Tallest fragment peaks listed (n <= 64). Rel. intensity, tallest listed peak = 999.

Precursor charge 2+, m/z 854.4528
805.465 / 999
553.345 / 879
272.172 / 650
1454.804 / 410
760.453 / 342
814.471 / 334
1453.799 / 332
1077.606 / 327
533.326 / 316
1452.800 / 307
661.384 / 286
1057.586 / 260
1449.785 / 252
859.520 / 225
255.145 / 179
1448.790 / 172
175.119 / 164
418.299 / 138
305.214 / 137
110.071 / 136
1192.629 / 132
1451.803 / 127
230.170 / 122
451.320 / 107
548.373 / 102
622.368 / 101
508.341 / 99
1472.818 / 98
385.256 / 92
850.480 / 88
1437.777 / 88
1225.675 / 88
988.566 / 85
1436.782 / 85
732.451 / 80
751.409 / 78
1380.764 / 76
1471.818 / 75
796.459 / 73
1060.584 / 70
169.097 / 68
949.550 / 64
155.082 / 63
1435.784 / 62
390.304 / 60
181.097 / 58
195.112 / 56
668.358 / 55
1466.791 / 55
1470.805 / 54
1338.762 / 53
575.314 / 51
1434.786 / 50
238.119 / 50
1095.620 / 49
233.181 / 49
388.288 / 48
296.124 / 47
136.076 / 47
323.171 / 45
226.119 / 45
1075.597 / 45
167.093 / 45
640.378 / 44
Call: (tmtpro)-LDQVVES(ph)PAIPR, confident
Mass error: -1.1 ppm
Share of listed intensity explained: 58%
Protein: Ankyrin-1 (ANK1, P16157)
Residues: 850-861
Taxon: Homo sapiens
Precursor neutral mass: 1706.891 Da
Order taken from the database: P8-A9
Labelled peaks: 169.097 is int(PA), 175.119 is y1, 255.145 is y2-NH3, 272.172 is y2, 305.214 is whole tag, 385.256 is y3, 390.304 is a1, 418.299 is b1, 533.326 is b2, 553.345 is y5, 622.368 is y6-H3PO4, 661.384 is b3, 751.409 is y7-H3PO4, 760.453 is b4, 805.465 is precursor-H3PO4 2+, 850.480 is y8-H3PO4, 859.520 is b5, 949.550 is y9-H3PO4, 988.566 is b6, 1057.586 is b7-H3PO4, 1077.606 is y10-H3PO4, 1192.629 is y11-H3PO4, 1225.675 is b9-H3PO4, 1338.762 is b10-H3PO4

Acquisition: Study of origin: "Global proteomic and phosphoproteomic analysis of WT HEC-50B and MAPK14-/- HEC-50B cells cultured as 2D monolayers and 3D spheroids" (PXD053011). The sample material stems from Homo sapiens. Recorded for this sample: strain: HEC-50B; material: cells; time: 12 days culture; extract: phosphopeptides (Fe-NTA enrichment); mixed conditions: wild type and MAPK14 knockout, 2D monolayer and 3D spheroid; fraction: 4. Proteins were proteolysed with trypsin. Recorded with HCD fragmentation (instrument: Orbitrap Exploris 480).